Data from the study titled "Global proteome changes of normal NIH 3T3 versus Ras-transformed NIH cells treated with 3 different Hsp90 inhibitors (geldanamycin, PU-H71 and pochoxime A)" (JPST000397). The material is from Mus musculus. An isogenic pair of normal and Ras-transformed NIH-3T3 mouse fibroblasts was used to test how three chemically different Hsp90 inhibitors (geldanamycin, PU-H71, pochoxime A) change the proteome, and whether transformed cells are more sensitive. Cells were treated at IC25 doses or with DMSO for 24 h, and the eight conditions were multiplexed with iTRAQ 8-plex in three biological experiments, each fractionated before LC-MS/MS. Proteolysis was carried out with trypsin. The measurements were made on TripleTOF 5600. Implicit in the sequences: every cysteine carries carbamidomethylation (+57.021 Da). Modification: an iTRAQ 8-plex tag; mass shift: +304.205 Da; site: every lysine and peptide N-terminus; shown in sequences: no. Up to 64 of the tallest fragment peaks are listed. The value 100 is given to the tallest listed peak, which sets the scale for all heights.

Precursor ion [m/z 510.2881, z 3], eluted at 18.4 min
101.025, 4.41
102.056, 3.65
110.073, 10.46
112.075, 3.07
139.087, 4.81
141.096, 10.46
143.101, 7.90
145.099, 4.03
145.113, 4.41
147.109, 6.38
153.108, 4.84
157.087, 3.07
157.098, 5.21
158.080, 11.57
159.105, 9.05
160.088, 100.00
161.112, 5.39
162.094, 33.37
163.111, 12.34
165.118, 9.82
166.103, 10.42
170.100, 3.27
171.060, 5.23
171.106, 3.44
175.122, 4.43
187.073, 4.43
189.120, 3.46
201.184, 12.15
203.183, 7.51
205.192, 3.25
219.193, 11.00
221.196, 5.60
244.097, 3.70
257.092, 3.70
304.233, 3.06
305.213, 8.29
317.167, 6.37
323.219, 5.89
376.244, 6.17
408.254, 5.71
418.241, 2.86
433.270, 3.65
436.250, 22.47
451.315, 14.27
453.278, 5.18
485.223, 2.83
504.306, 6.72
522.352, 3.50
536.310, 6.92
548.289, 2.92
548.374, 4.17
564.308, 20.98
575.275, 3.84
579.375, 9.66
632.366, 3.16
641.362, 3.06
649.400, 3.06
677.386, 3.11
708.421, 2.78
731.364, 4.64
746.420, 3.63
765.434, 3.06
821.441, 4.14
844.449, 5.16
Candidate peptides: {"MQLSGEGAK": "99%"}
Explained intensity: 20%; Protein: Mitochondrial 2-oxoglutarate/malate carrier protein (Slc25a11, Q9CR62); Location: 49-57
Fragment annotation:
101.025, 4.41 <?>
102.056, 3.65 <?>
110.073, 10.46 <?>
112.075, 3.07 <?>
139.087, 4.81 <?>
141.096, 10.46 <?>
143.101, 7.90 <?>
145.099, 4.03 <?>
145.113, 4.41 <?>
147.109, 6.38 <?>
153.108, 4.84 <?>
157.087, 3.07 <?>
157.098, 5.21 <?>
158.080, 11.57 <?>
159.105, 9.05 <?>
160.088, 100.00 <?>
161.112, 5.39 <?>
162.094, 33.37 <?>
163.111, 12.34 <?>
165.118, 9.82 <?>
166.103, 10.42 <?>
170.100, 3.27 <?>
171.060, 5.23 <?>
171.106, 3.44 <?>
175.122, 4.43 <?>
187.073, 4.43 <?>
189.120, 3.46 <?>
201.184, 12.15 <?>
203.183, 7.51 <?>
205.192, 3.25 <?>
219.193, 11.00 <?>
221.196, 5.60 <?>
244.097, 3.70 <?>
257.092, 3.70 <?>
304.233, 3.06 <?>
305.213, 8.29 <?>
317.167, 6.37 <?>
323.219, 5.89 <?>
376.244, 6.17 <?>
408.254, 5.71 <a1>
418.241, 2.86 <?>
433.270, 3.65 <?>
436.250, 22.47 <b1>
451.315, 14.27 <y1>
453.278, 5.18 <?>
485.223, 2.83 <?>
504.306, 6.72 <?>
522.352, 3.50 <y2>
536.310, 6.92 <a2>
548.289, 2.92 <?>
548.374, 4.17 <?>
564.308, 20.98 <b2>
575.275, 3.84 <?>
579.375, 9.66 <y3>
632.366, 3.16 <?>
641.362, 3.06 <?>
649.400, 3.06 <a3>
677.386, 3.11 <b3>
708.421, 2.78 <y4>
731.364, 4.64 <?>
746.420, 3.63 <b4-18>
765.434, 3.06 <y5>
821.441, 4.14 <b5>
844.449, 5.16 <?>